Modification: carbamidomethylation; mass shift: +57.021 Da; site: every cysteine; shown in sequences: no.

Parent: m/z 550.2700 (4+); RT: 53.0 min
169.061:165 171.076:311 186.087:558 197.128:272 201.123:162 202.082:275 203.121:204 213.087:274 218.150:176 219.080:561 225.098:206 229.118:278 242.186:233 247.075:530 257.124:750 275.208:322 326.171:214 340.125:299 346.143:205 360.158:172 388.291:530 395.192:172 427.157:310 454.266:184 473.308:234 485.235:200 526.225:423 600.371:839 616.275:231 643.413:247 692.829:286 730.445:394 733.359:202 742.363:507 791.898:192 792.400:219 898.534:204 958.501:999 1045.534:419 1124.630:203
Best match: AGQIDMVVSDHSPCTPDLKK
Probability correct: 99%
Modified residues: only the fixed ones; Elemental formula: C92H152N26O32S2; Calculated mass: 2197.0507 Da; Share of listed intensity explained: 75%; Bonds covered: 10 of 19; Organism: Dicentrarchus labrax
Peak identities: 275.208: y2, 388.291: y3, 600.371: y5, 958.501: y8, 1045.534: y9, 692.829: y12 2+, 742.363: y13 2+, 791.898: y14 2+, 257.124: b3, 485.235: b5, 616.275: b6, 733.359: y13-H2O 2+, 186.087: GQ internal, 201.123: ID-CO internal, 213.087: PD internal, 219.080: DM-CO internal, 225.098: HS internal, 229.118: ID internal, 242.186: LK internal, 247.075: DM internal, 326.171: PDL internal, 340.125: SDH internal, 346.143: DMV internal, 360.158: IDM internal, 427.157: SDHS internal, 454.266: PDLK internal, 792.400: y14 2+ isotope
Probable co-eluting peptide: SNMGHPEPASGLAALAK/3 at m/z 550.95, with 202.082: b2, 218.150: y2, 473.308: y5, 643.413: y7, 730.445: y8, 898.534: y10, 1124.630: y12

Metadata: The sample was sourced from Dicentrarchus labrax. Sample details: material: liver; time: 85 days of feeding. Protease used: trypsin. The mass spectrometer used for acquisition was Q Exactive.